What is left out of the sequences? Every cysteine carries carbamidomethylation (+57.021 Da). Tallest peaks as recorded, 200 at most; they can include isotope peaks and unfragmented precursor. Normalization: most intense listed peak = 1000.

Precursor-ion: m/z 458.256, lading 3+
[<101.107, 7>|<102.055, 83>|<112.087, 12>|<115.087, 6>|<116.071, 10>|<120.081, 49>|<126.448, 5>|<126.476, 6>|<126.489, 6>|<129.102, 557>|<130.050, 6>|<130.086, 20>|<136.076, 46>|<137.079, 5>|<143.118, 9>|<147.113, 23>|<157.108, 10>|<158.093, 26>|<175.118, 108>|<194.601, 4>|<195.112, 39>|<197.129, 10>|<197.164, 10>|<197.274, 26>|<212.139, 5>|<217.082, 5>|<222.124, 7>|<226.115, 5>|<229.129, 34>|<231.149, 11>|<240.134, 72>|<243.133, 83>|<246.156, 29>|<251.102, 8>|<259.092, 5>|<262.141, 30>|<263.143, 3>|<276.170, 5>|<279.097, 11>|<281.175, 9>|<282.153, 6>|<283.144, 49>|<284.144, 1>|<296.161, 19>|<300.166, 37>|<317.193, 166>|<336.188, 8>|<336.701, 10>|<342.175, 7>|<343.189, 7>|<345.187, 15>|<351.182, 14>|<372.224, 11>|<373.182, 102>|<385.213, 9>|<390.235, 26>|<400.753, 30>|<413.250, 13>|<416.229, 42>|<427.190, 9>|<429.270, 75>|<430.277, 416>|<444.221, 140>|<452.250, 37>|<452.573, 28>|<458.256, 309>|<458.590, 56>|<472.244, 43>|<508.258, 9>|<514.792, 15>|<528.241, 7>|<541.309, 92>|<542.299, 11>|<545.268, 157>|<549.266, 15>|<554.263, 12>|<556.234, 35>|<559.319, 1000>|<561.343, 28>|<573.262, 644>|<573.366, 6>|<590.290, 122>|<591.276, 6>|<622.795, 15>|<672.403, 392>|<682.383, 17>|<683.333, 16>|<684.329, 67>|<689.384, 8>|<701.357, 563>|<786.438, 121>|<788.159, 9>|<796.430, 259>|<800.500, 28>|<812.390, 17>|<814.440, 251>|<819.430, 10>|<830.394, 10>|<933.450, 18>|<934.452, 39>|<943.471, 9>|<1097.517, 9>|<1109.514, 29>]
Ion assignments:
101.107: Imm-K
102.055: Imm-E
112.087: Imm-R-NH3
157.108: y1-H2O
158.093: y1-NH3
175.118: y1
217.082: int SE
229.129: y2-NH3
243.133: int IE
246.156: y2
300.166: y3-NH3
317.193: y3
336.701: y6++
342.175: b6-H2O++
345.187: a3
351.182: b6++
373.182: b3
400.753: y7++
413.250: y4-NH3
427.190: b4-NH3
430.277: y4
444.221: b4
452.250: p-H2O+++
458.256: p+++
458.590: p+++ iso1
472.244: b8++
541.309: y5-H2O
545.268: a5
556.234: b5-NH3
559.319: y5
573.262: b5
672.403: y6
684.329: b6-NH3
701.357: b6
796.430: b7-H2O
800.500: y7
814.440: b7
Candidate peptides:
1) RSEAEKIEIAAR, probability 99%
Mods: none
Monoisotopic mass: 1371.7470 Da
Cleavages seen: 9 of 11
Neutral mass: 1371.746 Da
Likely interfering peptide: KFYDEEGIKDK/3 at m/z 457.90, with y1 147.113, y2 262.141, b2 276.170, y3 390.235, b4 554.263, y6 689.384, y8 933.450

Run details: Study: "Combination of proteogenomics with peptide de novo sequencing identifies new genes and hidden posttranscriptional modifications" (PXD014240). Organism of origin: Sordaria macrospora. The sample: strain: R19027 (wild type); genotype: wild type; genome: PRJNA391581; material: mycelium; time: 7 days; medium: BMM liquid medium; method: trypsin digestion, pH 8. The proteins were cleaved with trypsin.